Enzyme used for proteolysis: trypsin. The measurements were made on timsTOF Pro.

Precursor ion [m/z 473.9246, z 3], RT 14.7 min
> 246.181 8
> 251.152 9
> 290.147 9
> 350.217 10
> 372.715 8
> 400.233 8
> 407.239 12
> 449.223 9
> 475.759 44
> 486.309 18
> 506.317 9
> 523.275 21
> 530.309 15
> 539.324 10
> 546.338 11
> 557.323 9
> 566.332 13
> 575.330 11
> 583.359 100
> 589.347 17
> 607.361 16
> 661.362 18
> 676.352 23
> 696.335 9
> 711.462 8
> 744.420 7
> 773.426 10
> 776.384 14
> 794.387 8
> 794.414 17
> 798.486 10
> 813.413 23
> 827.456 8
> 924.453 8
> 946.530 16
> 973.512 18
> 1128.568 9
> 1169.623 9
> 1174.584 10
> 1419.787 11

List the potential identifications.
HLVGVTHTEAEVK - 99%

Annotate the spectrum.
246.181: y2 | 676.352: y6 | 813.413: y7 | 1169.623: y11 | 251.152: b2 | 350.217: b3 | 407.239: b4 | 506.317: b5 | 607.361: b6 | 744.420: b7 | 372.715: b7++ | 523.275: b10++ | 1174.584: b11 | 449.223: y8-NH3++ | 589.347: b6-H2O | 827.456: b8-H2O

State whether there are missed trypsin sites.
No missed sites.